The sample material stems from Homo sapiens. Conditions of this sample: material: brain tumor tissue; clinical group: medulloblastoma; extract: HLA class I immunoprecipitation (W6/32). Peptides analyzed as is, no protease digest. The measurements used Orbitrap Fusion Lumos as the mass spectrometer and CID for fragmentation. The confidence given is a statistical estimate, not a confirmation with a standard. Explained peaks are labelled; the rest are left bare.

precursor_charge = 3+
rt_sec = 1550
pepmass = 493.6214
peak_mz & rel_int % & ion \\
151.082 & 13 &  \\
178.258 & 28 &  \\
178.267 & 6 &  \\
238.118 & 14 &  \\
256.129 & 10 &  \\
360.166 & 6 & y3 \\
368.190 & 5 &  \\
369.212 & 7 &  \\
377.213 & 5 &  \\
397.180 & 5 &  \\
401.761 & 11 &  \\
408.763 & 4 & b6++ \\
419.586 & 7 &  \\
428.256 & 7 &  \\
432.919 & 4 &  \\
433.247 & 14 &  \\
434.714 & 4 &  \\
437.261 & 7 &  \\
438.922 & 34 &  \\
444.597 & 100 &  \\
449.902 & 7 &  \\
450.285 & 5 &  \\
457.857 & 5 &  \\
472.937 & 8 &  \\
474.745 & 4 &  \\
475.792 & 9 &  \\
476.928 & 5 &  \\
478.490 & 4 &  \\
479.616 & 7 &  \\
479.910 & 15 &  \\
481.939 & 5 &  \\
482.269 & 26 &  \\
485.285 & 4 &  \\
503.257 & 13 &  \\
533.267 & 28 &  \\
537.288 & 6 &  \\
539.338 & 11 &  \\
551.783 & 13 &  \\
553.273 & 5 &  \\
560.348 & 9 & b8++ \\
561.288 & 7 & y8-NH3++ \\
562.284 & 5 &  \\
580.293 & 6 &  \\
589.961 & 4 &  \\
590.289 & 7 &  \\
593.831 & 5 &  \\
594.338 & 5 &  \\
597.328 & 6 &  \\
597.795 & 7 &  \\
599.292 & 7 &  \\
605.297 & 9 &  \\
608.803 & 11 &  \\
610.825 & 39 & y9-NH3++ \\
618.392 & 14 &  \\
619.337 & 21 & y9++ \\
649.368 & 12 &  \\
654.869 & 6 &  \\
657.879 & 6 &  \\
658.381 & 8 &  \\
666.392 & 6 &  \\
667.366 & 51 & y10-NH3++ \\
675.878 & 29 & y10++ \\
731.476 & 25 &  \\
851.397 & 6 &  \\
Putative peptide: KIVYRRFRHGF [fairly high, 90%]
Modified residues: none
Chemical formula: C70H107N23O13
Explained intensity: 21%
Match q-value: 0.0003
Neutral mass: 1477.842 Da
Order not shown by the fragments: V3-R6, F7-R8, H9-F11